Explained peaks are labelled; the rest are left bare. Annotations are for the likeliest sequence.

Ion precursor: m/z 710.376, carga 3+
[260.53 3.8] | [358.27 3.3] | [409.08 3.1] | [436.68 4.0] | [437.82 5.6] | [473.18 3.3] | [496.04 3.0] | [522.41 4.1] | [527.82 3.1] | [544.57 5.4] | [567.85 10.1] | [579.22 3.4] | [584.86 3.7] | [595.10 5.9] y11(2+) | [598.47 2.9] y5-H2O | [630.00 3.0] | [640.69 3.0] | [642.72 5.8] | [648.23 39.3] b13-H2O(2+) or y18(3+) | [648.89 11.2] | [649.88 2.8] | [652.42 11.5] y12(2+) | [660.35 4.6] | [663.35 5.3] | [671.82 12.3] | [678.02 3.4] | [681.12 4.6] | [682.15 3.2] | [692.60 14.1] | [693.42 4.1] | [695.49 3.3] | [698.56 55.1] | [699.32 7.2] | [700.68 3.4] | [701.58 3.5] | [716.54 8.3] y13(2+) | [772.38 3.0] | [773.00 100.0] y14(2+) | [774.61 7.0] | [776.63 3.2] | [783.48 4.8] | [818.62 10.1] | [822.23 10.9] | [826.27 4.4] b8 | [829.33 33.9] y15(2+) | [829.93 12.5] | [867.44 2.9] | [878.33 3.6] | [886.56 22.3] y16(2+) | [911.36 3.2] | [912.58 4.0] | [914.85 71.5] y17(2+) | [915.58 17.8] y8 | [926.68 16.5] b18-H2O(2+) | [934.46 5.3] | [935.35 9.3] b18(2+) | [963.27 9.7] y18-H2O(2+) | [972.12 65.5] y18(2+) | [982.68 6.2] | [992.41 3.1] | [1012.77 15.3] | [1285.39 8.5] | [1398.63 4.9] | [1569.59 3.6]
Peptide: DANGNLLQDGDTVTVIKDLK
Confidence: 0.99
Modifications: none; Molecular formula: C90H153N25O34; Theoretical neutral mass: 2128.1012 Da; Intensity explained: 57%; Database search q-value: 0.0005; Protein: Protein YjdM (C8U37_10578, A0A2T5IN39); Order not fixed by the main ion series: D1-A2, G10-T12, V13-D18, L19-K20

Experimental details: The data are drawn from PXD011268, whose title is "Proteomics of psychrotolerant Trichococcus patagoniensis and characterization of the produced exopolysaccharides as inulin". The specimen is from Trichococcus patagoniensis. The study examines cold adaptation in the psychrotolerant bacterium Trichococcus patagoniensis, which grows best at 30 °C but can grow below 0 °C and produces exopolysaccharide in the cold. Proteomes of cells grown at 0 °C and 30 °C were compared in quadruplicate cultures. Each sample was split into 4 gel slices, and the exopolysaccharide was characterised. The sample: strain: DSM 18806T; material: cells; treatment: growth at 30 °C; extract: French press lysate, in-gel tryptic digest; fraction: gel slice d. Digestion enzyme: trypsin. Note that the data were acquired on LTQ Orbitrap with CID fragmentation. Expect fragment mass errors of up to 0.5 m/z.